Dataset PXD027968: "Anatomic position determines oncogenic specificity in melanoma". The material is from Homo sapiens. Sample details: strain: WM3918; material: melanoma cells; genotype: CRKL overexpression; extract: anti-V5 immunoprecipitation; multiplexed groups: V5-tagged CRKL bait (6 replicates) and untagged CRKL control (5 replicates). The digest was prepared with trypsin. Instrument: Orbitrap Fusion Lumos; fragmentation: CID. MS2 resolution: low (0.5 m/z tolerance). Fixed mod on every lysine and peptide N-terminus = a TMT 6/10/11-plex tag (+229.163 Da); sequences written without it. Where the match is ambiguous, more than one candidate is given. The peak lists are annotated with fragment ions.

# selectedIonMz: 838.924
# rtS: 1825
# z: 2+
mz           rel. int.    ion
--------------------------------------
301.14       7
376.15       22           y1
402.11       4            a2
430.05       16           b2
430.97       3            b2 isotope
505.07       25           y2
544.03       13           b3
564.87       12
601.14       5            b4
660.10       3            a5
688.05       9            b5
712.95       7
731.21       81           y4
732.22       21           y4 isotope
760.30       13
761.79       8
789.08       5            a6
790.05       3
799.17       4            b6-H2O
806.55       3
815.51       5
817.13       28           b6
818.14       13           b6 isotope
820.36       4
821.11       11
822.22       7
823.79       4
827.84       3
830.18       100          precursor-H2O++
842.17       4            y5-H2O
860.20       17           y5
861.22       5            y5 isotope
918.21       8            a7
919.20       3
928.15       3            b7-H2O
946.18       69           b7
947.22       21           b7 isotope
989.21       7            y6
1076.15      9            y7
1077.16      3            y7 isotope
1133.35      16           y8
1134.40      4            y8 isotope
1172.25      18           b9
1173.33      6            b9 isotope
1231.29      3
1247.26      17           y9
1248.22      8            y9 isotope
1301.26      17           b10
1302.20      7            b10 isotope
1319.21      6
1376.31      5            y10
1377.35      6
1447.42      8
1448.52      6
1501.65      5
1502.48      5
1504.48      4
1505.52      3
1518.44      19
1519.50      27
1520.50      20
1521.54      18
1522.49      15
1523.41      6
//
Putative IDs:
1. AENGSEEPEEK: high
Theoretical neutral mass: 1675.8307 Da; Matched intensity: 71%; Bonds covered: 9 of 10; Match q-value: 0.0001; Source protein: Pre-mRNA-processing factor 39 (PRPF39, Q86UA1); Precursor neutral mass: 1675.833 Da; Stretches of unproven order: P8-E9